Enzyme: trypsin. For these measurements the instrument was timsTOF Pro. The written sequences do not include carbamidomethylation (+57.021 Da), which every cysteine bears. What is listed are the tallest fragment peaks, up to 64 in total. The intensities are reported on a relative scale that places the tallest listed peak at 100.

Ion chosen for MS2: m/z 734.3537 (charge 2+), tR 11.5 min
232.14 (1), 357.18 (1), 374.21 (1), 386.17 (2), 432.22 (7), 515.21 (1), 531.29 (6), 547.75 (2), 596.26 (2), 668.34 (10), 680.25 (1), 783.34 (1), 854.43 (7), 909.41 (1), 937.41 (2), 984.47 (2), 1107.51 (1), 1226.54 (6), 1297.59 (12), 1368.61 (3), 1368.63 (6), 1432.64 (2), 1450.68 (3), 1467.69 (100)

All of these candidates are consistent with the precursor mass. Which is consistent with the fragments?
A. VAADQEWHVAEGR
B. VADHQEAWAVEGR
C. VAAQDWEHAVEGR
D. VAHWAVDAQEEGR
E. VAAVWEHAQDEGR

Candidate A: VAADQEWHVAEGR.

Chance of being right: 99%
Ions assigned: 232.14 (y2), 357.18 (b4), 386.17 (int(AADQ)), 432.22 (y4), 531.29 (y5), 547.75 (y9-NH3++), 596.26 (b6-H2O), 668.34 (y6), 783.34 (b7-NH3), 854.43 (y7), 909.41 (a8), 937.41 (b8), 1107.51 (b10), 1226.54 (y10), 1297.59 (y11), 1368.63 (y12), 1467.69 (prec)